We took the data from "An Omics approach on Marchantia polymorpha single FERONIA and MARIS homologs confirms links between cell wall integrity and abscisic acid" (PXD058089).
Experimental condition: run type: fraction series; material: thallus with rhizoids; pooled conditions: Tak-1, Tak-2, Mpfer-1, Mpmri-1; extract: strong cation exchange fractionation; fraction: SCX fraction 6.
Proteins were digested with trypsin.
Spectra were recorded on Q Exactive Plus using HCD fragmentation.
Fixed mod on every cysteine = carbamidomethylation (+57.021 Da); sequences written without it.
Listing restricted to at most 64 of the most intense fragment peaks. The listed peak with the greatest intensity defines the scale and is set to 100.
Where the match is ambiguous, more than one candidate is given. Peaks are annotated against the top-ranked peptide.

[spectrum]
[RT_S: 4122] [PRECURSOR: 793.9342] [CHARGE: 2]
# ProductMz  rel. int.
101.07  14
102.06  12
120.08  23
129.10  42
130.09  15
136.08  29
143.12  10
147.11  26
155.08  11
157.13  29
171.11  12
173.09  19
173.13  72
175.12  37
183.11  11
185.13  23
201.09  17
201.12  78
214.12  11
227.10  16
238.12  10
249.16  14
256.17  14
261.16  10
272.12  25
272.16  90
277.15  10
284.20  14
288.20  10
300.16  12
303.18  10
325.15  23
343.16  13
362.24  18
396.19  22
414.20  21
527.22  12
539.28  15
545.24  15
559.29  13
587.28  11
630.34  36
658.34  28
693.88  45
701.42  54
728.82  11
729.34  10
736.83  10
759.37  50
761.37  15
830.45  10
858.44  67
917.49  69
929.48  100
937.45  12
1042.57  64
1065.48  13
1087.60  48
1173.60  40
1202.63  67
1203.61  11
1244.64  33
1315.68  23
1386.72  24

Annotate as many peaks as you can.
- 102.06: Imm-E
- 129.10: y1-18
- 130.09: y1-17
- 147.11: y1
- 173.13: a2
- 183.11: b2-18
- 201.12: b2
- 272.16: b3
- 300.16: int. ALD
- 362.24: y3
- 539.28: b6-18
- 693.88: y13^2+
- 701.42: y6
- 917.49: y8
- 1087.60: y10
- 1202.63: y11

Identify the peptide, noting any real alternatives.
SIALDGLSEPEISKK, confident, 99%
Looks chimeric with: EAAAAMLAVEAQQQR (2+), giving y1 175.12, b2 201.09, b3 272.12, y2 303.18, b4 343.16, b6 545.24, y4 559.29, y6 759.37, y7 858.44, y8 929.48, y10 1173.60, y11 1244.64